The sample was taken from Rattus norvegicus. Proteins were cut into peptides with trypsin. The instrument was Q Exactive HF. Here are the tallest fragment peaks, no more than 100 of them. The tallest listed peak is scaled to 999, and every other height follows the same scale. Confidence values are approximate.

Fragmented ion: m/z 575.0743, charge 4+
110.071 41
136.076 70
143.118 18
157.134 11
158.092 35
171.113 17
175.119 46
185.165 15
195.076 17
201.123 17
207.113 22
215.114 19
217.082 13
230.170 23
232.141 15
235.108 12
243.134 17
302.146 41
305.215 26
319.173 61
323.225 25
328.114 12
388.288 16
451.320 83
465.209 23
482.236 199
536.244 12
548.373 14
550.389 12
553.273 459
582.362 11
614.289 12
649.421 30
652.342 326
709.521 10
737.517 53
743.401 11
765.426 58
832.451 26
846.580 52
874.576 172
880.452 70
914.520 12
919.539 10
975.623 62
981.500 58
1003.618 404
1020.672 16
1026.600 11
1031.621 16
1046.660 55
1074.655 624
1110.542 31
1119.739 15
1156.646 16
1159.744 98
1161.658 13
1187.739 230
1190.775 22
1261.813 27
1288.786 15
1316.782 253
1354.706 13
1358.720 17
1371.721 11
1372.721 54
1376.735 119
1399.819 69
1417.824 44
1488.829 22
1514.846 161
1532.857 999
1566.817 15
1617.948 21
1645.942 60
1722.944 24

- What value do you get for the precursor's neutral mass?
  2296.268 Da, found by subtracting 1.00728 from the m/z and multiplying the difference by 4.

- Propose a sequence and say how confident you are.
  [+304.2071]-K[+304.2071]HEAIETDIVAYSGR
Certainty: confident
Next best: none close

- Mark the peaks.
  175.119 = y1; 232.141 = y2; 319.173 = y3; 482.236 = y4; 553.273 = y5; 652.342 = y6; 765.426 = y7; 880.452 = y8; 981.500 = y9; 1110.542 = y10; 737.517 = b1; 874.576 = b2; 1003.618 = b3; 1074.655 = b4; 1187.739 = b5; 1316.782 = b6; 1417.824 = b7; 1532.857 = b8; 1645.942 = b9; 158.092 = y1-NH3; 215.114 = y2-NH3; 302.146 = y3-NH3; 465.209 = y4-NH3; 536.244 = y5-NH3; 1399.819 = b7-H2O; 1514.846 = b8-H2O; 709.521 = a1; 846.580 = a2; 975.623 = a3; 1046.660 = a4; 1159.744 = a5; 1288.786 = a6; 1617.948 = a9; 143.118 = internal VA-CO; 171.113 = internal VA; 207.113 = internal AY-CO; 217.082 = internal TD; 235.108 = internal AY; 243.134 = internal IE; 110.071 = imm(H); 136.076 = imm(Y); 305.215 = intact tag

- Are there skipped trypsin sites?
  The chain stayed uncut after K1, which makes 1.